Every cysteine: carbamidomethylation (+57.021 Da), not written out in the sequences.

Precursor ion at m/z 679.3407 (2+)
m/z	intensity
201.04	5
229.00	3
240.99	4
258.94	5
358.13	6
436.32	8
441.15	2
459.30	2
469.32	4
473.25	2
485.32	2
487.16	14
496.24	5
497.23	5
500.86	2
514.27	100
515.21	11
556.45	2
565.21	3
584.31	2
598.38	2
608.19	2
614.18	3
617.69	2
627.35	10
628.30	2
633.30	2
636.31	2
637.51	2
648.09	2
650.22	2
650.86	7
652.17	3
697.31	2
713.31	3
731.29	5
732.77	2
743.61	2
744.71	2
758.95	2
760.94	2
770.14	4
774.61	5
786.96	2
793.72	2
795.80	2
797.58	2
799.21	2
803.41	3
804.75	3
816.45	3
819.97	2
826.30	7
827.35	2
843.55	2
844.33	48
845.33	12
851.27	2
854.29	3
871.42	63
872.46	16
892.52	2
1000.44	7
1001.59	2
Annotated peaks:
ion	m/z
a2	201.04
b2	229.00
b3	358.13
y7++	436.32
b4	487.16
y4-H2O	496.24
y4-NH3	497.23
y8++	500.86
y4	514.27
y4 isotope	515.21
y9++	565.21
b5	584.31
y5	627.35
y5 isotope	628.30
b6-H2O	713.31
b6	731.29
b7-H2O	826.30
b7-H2O isotope	827.35
b7	844.33
b7 isotope	845.33
y7	871.42
y7 isotope	872.46
y8	1000.44
y8 isotope	1001.59
Rank 1: DLEEPFLPRNQ - 99%
Precursor error: -0.4 ppm
Matched intensity: 78%
Backbone bonds with an ion: 6 of 10
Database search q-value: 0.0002
Source protein: Protein transport protein sec24 (sec24, Q9UUI5)
Position in protein: 399-409
Species: Schizosaccharomyces pombe
Neutral mass: 1356.667 Da

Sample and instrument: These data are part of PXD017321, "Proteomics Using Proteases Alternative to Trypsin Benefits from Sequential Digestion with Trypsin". Species of origin: Schizosaccharomyces pombe OY26. Tandem mass spectra were obtained on LTQ Orbitrap Elite by means of CID fragmentation. Low-resolution MS/MS; allow 0.5 m/z on fragment masses.